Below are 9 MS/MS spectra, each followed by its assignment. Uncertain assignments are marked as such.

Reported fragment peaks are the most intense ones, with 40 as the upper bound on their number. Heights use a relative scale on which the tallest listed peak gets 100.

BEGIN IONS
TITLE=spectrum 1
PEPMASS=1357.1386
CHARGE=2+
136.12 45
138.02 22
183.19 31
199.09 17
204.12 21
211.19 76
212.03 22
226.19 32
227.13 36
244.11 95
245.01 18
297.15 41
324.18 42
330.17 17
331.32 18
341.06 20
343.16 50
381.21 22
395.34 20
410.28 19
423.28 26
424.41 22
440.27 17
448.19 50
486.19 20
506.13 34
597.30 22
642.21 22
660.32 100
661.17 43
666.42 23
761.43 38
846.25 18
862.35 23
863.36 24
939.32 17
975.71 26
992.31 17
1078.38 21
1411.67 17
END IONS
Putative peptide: none found

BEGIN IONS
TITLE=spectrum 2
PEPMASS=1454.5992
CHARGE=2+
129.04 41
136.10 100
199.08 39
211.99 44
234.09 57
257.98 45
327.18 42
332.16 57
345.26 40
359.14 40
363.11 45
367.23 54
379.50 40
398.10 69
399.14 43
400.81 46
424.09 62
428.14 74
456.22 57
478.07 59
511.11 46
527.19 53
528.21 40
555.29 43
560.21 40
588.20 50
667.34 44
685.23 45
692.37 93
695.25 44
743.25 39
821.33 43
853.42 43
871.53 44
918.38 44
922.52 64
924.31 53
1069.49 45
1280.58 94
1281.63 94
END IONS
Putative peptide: not identified

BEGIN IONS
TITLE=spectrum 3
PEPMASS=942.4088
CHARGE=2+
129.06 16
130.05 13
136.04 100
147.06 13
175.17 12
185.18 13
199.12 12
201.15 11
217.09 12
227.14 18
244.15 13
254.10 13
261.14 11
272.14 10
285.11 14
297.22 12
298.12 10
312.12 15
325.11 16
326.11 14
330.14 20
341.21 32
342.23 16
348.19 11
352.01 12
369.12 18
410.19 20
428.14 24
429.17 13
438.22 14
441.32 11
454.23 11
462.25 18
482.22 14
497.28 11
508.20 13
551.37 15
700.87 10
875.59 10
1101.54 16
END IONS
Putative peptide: SPSDLS(ph)PESPVLSS(ph)PPK (uncertain); alternatively SPSDLS(ph)PESPVLS(ph)SPPK (outside chance); alternatively SPSDLSPES(ph)PVLSS(ph)PPK (outside chance)
Too few site-determining ions to place the modification firmly.
Assigned peaks, assuming the first: 341.21 -> y3; 410.19 -> y4-H3PO4; 369.12 -> b4-H2O; 227.14 -> y2-NH3; 129.06 -> y1-H2O; 482.22 -> b5-H2O; 508.20 -> y4; 185.18 -> b2; 244.15 -> y2 or a3; 254.10 -> b3-H2O; 147.06 -> y1; 497.28 -> y5-H3PO4; 272.14 -> b3

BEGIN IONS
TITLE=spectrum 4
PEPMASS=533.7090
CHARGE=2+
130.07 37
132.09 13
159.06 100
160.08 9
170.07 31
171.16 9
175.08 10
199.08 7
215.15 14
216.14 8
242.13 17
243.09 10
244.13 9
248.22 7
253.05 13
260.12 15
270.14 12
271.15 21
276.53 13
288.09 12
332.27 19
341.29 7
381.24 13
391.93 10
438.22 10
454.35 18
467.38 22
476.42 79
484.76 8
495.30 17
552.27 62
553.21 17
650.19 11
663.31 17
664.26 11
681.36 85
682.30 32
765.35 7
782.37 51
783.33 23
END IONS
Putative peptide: WTEGGGHS(ph)R (secure)
Precursor error: +0.5 ppm
Assigned peaks: 681.36 -> y7-H3PO4; 552.27 -> y6-H3PO4; 782.37 -> y8-H3PO4; 682.30 -> y7-H3PO4 isotope; 783.33 -> y8-H3PO4 isotope; 553.21 -> y6-H3PO4 isotope; 495.30 -> y5-H3PO4; 260.12 -> a2; 381.24 -> y3-H3PO4; 288.09 -> b2; 270.14 -> b2-H2O; 650.19 -> y6; 175.08 -> y1; 391.93 -> y8-H3PO4²⁺; 438.22 -> y4-H3PO4; 484.76 -> precursor-H3PO4²⁺; 341.29 -> y7-H3PO4²⁺; 248.22 -> y5-H3PO4²⁺

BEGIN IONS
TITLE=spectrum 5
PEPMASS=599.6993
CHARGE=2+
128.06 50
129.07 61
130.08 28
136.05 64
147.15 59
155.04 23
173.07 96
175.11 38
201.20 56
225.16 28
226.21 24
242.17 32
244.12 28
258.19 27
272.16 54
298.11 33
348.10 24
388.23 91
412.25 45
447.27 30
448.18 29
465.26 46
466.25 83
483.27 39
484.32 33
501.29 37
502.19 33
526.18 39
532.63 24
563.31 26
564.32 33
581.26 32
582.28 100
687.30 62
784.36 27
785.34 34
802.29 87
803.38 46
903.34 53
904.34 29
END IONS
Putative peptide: VTDS(ph)GSS(ph)EEK (outside chance); alternatively VTDS(ph)GS(ph)SEEK (outside chance); alternatively VTDSGS(ph)S(ph)EEK (outside chance); alternatively VT(ph)DSGS(ph)SEEK (outside chance)
Too few site-determining ions to place the modification firmly.
Assigned peaks, assuming the first: 173.07 -> a2; 129.07 -> y1-H2O; 147.15 -> y1; 201.20 -> b2; 465.26 -> b4-H2O; 483.27 -> b4; 785.34 -> y7-H3PO4; 298.11 -> b3-H2O; 258.19 -> y2-H2O

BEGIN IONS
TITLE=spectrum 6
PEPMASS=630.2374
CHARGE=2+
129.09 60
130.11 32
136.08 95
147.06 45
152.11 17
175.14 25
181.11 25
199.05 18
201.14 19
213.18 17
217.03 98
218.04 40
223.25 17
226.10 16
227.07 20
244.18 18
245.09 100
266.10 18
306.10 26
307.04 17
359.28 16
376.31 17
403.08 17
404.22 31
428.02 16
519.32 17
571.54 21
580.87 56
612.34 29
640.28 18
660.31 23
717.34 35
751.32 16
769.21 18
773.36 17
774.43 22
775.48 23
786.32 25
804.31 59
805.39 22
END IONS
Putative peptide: DELSS(ph)EDGEAK (probable); alternatively DELS(ph)SEDGEAK (outside chance)
Too few site-determining ions to place the modification firmly.
Precursor error: +0.0 ppm
Assigned peaks, assuming the first: 245.09 -> b2; 217.03 -> a2; 129.09 -> y1-H2O; 804.31 -> y8-H3PO4; 580.87 -> precursor-H3PO4²⁺; 147.06 -> y1; 717.34 -> y7-H3PO4; 404.22 -> y4; 612.34 -> b5; 805.39 -> y8-H3PO4 isotope; 227.07 -> b2-H2O; 201.14 -> y2-NH3; 519.32 -> y5; 359.28 -> y7-H3PO4²⁺

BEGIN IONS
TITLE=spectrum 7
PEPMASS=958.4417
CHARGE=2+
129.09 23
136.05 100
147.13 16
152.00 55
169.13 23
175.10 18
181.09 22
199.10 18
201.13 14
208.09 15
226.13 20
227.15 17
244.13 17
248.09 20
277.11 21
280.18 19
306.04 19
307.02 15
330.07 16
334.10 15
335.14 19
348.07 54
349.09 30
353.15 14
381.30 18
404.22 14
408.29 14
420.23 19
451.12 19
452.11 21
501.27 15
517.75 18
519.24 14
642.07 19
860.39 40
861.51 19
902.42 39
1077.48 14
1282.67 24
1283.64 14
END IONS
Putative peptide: not identified

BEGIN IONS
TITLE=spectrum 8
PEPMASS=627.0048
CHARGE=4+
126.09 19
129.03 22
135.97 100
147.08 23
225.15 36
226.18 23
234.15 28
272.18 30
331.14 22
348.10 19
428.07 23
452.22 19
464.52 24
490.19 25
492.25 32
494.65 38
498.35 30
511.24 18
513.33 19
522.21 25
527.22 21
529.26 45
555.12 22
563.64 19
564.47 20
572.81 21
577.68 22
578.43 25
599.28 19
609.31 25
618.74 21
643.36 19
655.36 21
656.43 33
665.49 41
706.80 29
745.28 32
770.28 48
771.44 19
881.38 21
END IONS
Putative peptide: HSGFSTSDHSTANT(ph)PQDYSGNSK (uncertain); alternatively HSGFSTSDHS(ph)TANTPQDYSGNSK (outside chance); alternatively HSGFS(ph)TSDHSTANTPQDYSGNSK (outside chance); alternatively HSGFSTSDHST(ph)ANTPQDYSGNSK (outside chance)
Too few site-determining ions to place the modification firmly.
Assigned peaks, assuming the first: 135.97 -> imm. Y; 770.28 -> y7; 665.49 -> b13²⁺; 225.15 -> b2; 656.43 -> b13-H2O²⁺; 492.25 -> y5; 706.80 -> b14-H3PO4²⁺; 234.15 -> y2; 522.21 -> b10²⁺; 147.08 -> y1; 129.03 -> y1-H2O; 331.14 -> y3-NH3; 881.38 -> y8-NH3; 572.81 -> b11²⁺; 655.36 -> y6; 771.44 -> y7 isotope; 599.28 -> b6-H2O or b12-H2O²⁺; 348.10 -> y3

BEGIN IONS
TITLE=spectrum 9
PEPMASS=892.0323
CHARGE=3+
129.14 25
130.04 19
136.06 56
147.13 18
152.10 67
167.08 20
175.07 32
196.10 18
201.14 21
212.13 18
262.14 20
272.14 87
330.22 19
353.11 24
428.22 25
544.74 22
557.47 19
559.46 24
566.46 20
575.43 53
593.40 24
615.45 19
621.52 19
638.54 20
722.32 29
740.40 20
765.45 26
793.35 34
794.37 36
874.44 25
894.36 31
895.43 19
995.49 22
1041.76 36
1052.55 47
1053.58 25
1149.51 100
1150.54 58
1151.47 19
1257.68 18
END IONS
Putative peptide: unassigned

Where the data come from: Sampled organism(s): Mus musculus. For these measurements the instrument was Orbitrap Fusion Lumos. MS2 resolution: low (0.5 m/z tolerance).